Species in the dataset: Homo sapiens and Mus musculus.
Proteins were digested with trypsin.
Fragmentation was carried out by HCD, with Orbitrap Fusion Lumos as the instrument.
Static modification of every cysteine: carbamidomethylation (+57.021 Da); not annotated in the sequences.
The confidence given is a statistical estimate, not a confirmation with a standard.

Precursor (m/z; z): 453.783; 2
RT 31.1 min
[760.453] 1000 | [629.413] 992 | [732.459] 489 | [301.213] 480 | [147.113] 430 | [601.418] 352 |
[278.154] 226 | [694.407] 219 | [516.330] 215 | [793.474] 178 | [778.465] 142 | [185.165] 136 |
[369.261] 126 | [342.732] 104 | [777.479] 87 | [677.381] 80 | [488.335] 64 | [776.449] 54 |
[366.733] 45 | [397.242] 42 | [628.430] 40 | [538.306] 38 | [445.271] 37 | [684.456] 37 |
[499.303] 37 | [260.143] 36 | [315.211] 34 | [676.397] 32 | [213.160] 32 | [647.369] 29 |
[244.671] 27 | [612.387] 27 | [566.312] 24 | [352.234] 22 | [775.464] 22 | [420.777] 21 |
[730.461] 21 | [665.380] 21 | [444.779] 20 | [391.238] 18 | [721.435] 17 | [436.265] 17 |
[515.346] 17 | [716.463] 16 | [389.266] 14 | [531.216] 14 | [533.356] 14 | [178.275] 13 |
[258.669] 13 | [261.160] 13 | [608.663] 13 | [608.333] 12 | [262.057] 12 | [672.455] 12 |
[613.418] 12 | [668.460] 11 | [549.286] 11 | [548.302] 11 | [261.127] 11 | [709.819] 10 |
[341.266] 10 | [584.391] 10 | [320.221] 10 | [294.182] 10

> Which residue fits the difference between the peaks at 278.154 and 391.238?
Between the peaks lies a gap of 113.084, matching leucine or isoleucine (L/I), for which the residue mass is 113.084.

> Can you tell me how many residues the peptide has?
The peptide has 7 residues.

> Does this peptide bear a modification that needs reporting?
None to report.

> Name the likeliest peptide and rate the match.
{"LVRFLMK": 0.99}

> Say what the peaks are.
760.45 b6 | 629.41 b5 | 732.46 a6 | 147.11 y1 | 601.42 a5 | 278.15 y2 | 694.41 y5 | 516.33 b4 | 793.47 y6 | 185.17 a2 | 369.26 b3 | 677.38 y5-NH3 | 488.34 a4 | 776.45 y6-NH3 | 397.24 y6²⁺ | 538.31 y4 | 445.27 precursor-NH3²⁺ | 499.30 b4-NH3 | 260.14 y2-H2O | 315.21 b5²⁺ | 213.16 b2 | 612.39 b5-NH3 | 352.23 b3-NH3 | 444.78 precursor-H2O²⁺ | 391.24 y3 | 258.67 b4²⁺ | 261.16 FL internal | 548.30 RFLM internal | 261.13 y2-NH3 | 341.27 a3

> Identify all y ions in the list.
y1, y2, y3, y4, y5 and y6.